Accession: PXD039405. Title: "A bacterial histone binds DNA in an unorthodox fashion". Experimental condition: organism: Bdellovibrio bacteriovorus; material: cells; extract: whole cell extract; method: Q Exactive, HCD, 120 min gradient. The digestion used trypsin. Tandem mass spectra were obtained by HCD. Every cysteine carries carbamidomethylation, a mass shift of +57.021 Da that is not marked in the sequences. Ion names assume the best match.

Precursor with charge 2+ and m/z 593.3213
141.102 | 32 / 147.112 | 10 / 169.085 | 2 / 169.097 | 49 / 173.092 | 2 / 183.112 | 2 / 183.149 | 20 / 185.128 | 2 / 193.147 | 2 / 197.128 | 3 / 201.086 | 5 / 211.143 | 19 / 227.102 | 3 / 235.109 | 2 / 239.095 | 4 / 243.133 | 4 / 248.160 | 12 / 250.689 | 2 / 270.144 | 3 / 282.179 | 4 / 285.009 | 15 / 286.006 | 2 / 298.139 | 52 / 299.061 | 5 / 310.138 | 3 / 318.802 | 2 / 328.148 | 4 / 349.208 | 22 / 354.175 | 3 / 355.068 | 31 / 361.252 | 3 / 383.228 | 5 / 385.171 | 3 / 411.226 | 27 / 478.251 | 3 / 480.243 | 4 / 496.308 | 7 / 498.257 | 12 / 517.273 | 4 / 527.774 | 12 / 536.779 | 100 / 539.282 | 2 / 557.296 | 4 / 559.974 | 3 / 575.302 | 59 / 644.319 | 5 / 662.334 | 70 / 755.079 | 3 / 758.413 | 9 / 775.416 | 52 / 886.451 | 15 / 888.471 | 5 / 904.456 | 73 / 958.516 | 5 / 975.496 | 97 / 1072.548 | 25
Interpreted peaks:
int. PA-CO: 141.102
y1: 147.112
int. PA: 169.097
int. AE-CO: 173.092
a2: 183.149
int. AE: 201.086
b2: 211.143
int. PE: 227.102
int. EL: 243.133
y2: 248.160
b3: 282.179
int. PAE: 298.139
int. PET-H2O: 310.138
int. PET: 328.148
y3: 349.208
a4: 383.228
b4: 411.226
y4: 478.251
int. PAELS: 498.257
y10-H2O++: 527.774
y10++: 536.779
y5-H2O: 557.296
y5: 575.302
y6-H2O: 644.319
y6: 662.334
y7: 775.416
y8-H2O: 886.451
y8: 904.456
y9: 975.496
y10: 1072.548
Proposed peptide: IPAELSPETTK
Probability: 99%
Error: -0.7 ppm; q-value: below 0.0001; Protein match: D-alanine--D-alanine ligase (ddl, Q6MQ94); Position in protein: 269-279; Taxon: Bdellovibrio bacteriovorus; Precursor neutral mass: 1184.628 Da; Order not shown by the fragments: none